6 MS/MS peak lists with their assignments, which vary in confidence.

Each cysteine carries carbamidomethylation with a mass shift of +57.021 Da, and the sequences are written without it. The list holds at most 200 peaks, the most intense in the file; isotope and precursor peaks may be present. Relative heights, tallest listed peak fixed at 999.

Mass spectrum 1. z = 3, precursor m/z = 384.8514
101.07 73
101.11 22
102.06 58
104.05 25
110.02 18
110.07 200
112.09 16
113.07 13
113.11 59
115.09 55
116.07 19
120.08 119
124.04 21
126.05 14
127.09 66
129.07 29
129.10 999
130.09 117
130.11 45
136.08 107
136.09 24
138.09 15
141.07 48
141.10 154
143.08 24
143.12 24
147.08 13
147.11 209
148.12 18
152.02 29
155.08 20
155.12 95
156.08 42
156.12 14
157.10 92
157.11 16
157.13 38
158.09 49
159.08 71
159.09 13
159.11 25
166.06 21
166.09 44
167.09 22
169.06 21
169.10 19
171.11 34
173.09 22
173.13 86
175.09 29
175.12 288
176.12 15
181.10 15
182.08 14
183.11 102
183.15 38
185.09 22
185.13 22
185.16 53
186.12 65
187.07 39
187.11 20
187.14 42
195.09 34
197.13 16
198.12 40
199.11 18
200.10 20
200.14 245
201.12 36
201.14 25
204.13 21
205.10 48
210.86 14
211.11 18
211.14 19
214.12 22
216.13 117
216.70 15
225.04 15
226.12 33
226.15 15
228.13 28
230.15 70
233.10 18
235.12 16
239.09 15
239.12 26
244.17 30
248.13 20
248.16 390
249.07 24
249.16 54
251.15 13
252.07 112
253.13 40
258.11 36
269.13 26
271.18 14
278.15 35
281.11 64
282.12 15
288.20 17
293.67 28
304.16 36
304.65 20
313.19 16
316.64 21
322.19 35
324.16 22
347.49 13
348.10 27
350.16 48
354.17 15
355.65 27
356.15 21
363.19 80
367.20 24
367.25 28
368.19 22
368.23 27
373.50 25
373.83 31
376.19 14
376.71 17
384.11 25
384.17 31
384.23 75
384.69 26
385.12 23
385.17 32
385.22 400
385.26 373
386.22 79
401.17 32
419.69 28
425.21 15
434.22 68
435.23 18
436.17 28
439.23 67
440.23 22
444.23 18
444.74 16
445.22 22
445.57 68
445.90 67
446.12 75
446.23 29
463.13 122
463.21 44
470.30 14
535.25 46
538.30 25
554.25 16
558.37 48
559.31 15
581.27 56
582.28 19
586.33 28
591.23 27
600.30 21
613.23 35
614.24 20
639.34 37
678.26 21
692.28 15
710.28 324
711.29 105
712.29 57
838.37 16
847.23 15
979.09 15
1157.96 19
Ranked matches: unidentified

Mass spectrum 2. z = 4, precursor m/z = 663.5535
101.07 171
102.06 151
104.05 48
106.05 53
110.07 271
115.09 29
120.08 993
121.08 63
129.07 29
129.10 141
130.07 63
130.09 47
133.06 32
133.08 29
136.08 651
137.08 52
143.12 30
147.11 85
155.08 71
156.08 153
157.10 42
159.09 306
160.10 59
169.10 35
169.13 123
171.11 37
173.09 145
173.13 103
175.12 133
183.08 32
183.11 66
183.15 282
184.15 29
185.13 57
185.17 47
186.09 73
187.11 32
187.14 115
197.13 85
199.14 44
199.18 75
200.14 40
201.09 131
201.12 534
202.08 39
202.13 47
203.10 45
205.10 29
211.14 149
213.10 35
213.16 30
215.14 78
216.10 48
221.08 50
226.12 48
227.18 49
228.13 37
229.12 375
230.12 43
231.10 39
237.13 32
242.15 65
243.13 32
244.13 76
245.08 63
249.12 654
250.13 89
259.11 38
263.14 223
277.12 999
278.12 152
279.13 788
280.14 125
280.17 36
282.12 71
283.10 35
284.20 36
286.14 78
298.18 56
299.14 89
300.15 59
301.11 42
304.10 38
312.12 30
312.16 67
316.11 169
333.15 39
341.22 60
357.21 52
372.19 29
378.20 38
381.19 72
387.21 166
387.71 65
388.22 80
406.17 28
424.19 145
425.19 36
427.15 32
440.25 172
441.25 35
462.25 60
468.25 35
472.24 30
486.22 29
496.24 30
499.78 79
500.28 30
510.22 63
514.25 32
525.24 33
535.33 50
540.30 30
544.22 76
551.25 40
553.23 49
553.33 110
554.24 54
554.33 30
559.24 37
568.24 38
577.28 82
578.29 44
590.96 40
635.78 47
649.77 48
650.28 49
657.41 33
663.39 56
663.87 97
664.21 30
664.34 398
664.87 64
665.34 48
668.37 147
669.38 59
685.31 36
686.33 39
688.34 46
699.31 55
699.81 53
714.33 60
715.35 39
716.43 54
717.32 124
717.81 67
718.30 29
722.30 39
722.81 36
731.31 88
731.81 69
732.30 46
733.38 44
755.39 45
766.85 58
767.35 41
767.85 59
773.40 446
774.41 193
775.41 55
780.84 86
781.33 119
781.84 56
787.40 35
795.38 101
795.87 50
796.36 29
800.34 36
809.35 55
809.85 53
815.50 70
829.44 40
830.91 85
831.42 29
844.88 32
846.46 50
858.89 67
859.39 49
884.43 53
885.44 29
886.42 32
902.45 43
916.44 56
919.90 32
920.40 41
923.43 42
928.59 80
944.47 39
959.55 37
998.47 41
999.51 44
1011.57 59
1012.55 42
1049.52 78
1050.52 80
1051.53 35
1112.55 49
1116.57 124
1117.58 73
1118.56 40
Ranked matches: no confident match

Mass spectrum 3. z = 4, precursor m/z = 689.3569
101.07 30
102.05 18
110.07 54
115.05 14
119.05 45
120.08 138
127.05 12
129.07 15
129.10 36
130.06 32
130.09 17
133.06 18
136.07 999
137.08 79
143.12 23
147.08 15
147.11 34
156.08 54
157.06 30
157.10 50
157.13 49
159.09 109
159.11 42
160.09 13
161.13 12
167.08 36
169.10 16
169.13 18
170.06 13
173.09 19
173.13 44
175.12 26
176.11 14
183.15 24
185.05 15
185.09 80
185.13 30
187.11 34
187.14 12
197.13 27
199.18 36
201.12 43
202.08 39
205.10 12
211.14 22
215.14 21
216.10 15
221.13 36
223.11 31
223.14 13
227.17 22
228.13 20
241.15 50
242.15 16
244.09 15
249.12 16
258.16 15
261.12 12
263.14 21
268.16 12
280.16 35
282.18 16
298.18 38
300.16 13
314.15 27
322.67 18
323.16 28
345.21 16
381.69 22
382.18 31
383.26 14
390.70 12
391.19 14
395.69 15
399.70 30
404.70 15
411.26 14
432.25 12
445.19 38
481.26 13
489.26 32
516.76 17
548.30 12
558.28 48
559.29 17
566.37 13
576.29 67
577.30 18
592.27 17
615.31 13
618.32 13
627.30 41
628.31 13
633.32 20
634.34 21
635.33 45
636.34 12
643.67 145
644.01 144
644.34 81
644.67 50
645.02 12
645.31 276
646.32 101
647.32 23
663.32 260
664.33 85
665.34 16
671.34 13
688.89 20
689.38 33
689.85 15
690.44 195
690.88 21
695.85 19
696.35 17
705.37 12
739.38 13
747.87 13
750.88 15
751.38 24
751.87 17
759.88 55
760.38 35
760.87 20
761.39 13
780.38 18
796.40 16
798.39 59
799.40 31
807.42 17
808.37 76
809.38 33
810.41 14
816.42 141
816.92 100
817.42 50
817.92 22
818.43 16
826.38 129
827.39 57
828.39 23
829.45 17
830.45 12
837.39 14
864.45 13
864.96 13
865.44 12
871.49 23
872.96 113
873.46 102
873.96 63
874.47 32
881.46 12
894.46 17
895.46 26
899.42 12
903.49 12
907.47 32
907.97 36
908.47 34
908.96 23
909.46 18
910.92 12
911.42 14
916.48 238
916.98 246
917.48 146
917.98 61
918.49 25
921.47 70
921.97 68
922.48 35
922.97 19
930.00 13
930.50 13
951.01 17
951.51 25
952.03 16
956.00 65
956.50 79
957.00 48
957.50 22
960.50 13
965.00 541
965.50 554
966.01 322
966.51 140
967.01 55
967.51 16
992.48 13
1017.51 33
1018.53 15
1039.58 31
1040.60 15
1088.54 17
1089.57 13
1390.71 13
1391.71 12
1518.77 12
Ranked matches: unidentified

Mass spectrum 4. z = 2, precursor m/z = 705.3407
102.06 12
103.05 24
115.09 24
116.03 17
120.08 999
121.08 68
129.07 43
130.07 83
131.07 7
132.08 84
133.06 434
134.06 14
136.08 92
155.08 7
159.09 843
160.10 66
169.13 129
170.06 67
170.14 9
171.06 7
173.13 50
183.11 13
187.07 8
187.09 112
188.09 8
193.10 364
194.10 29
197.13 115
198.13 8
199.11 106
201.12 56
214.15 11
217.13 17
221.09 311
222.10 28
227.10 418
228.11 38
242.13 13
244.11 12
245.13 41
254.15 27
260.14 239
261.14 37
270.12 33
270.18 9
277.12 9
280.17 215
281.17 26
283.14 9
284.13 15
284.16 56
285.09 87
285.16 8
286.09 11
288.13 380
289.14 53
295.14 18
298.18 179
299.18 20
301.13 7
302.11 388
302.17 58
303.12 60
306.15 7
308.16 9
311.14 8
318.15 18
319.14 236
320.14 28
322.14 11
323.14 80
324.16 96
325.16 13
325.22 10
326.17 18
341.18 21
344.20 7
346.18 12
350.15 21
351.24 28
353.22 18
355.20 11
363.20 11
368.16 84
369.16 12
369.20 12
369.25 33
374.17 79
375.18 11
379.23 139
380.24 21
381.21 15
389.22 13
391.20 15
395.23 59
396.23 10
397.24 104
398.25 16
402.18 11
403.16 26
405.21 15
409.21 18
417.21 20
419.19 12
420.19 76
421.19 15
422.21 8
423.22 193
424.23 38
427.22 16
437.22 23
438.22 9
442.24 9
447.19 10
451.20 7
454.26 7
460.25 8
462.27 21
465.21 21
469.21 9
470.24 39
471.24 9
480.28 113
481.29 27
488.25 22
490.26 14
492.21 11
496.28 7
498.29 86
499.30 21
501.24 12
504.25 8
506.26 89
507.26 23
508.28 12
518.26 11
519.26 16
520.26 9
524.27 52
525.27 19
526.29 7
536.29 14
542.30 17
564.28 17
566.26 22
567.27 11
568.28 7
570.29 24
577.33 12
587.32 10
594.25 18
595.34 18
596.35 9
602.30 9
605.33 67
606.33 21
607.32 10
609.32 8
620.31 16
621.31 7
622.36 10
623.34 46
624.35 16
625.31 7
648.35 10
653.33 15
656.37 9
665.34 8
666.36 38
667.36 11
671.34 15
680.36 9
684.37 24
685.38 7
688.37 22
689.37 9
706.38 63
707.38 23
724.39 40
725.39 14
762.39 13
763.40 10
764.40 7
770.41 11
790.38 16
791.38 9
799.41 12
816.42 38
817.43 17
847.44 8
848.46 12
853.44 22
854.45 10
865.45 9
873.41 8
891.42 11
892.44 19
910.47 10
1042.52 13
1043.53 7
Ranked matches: no reliable match

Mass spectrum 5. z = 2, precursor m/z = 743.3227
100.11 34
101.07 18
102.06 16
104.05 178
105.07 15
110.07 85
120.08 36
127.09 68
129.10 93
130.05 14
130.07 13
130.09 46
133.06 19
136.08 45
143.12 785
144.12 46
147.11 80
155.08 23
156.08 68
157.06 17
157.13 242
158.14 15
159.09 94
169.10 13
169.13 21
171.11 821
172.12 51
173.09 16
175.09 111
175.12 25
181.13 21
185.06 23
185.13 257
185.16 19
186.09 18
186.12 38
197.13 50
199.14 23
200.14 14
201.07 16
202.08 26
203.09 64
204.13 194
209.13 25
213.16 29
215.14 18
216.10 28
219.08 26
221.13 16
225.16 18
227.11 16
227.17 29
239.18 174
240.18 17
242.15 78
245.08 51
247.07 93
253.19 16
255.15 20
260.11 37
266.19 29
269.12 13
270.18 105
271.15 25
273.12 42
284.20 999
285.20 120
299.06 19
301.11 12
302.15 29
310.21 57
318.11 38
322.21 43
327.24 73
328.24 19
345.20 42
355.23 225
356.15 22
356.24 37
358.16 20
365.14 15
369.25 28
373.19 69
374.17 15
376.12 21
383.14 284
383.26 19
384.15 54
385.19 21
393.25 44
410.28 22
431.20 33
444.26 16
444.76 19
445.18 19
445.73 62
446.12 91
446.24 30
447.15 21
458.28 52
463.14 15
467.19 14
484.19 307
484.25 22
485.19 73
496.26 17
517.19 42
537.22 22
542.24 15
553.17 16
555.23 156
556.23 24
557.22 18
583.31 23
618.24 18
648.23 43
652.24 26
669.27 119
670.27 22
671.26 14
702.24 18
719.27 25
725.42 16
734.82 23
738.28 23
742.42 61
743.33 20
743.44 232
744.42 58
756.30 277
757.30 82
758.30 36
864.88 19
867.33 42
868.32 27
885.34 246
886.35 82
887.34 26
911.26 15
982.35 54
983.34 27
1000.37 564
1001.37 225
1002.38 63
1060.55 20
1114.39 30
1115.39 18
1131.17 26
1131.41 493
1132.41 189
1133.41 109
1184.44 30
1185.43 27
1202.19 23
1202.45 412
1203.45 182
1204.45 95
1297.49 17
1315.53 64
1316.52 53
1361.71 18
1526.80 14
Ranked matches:
1. T[Phospho]VM[Oxidation]GDKCNKAHK at M+1 (0.95)
Theoretical neutral mass: 1483.6313 Da
Explained intensity: 22%
Fragment assignments: 110.07 [immonium H], 129.10 [y1-H2O], 147.11 [y1], 266.19 [y2-H2O], 284.20 [y2], 355.23 [y3], 356.15 [y3 isotope], 885.34 [y7], 886.35 [y7 isotope], 982.35 [y8-H2O], 1000.37 [y8], 1001.37 [y8 isotope], 1184.44 [b10-NH3], 1185.43 [b10-NH3 isotope]

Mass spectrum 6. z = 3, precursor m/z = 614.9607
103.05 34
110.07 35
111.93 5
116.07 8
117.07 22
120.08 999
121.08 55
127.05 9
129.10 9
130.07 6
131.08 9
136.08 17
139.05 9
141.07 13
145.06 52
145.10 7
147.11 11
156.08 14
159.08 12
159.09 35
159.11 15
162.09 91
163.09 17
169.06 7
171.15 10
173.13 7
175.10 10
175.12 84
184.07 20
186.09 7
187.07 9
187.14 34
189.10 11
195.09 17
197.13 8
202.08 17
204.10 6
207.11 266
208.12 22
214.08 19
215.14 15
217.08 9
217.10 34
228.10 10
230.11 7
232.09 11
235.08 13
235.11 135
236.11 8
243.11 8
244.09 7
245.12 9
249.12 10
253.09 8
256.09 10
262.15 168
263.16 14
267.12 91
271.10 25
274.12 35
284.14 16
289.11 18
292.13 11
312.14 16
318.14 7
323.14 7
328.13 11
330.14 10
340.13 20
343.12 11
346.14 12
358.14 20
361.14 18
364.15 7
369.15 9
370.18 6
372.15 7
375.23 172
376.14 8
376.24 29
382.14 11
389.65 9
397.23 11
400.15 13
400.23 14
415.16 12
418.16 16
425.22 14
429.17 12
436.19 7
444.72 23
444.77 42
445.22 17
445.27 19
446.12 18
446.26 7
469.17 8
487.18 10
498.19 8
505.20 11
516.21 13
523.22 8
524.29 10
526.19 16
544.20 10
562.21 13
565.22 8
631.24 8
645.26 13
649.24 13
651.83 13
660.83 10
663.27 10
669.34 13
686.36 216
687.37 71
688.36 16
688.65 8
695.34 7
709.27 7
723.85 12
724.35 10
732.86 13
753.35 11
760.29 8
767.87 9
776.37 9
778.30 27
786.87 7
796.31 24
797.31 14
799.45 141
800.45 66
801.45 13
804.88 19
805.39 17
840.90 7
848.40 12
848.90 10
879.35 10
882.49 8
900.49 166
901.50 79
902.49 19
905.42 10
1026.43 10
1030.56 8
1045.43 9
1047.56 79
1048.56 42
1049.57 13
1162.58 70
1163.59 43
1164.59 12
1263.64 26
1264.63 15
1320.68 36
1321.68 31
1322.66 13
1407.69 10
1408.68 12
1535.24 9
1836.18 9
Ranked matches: unknown

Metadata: The sample is from Oryza sativa. The measurements were made on LTQ Orbitrap Velos. MS2 resolution: low (0.5 m/z tolerance).